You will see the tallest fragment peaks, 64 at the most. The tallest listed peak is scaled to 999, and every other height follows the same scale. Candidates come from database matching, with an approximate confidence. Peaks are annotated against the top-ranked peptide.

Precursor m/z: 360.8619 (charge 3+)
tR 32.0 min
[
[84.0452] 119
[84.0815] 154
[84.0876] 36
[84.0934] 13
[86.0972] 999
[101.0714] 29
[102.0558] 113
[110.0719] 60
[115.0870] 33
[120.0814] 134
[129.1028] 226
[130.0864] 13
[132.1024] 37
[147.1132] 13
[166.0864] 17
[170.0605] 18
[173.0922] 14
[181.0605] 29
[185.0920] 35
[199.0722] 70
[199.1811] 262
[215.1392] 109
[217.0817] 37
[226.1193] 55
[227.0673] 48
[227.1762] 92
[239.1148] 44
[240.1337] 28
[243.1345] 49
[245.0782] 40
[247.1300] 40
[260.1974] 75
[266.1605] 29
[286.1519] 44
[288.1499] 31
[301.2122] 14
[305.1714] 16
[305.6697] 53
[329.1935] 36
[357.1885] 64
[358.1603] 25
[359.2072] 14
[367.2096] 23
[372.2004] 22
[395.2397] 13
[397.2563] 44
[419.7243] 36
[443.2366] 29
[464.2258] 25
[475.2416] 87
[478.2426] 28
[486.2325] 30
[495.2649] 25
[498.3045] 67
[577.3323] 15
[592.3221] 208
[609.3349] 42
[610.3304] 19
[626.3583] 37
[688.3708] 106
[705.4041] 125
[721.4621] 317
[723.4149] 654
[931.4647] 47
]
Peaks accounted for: 132.1024 (y1), 723.4149 (y6), 419.7243 (y7^2+), 243.1345 (b2), 358.1603 (b3), 475.2416 (b8^2+), 705.4041 (y6-18), 931.4647 (b8-18), 102.0558 (a1), 215.1392 (a2), 84.0452 (E-18 immonium), 84.0815 (K-17 immonium), 86.0972 (L/I immonium)
First choice: ELDRGYKSI 45%
Precursor neutral mass: 1079.564 Da

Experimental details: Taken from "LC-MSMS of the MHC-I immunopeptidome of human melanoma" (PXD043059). The sample analysed here came from Homo sapiens. Experimental condition: extract: MHC class I immunoprecipitated peptides. Protease treatment was omitted before the peptides were measured. Analysis was carried out on orbitrap.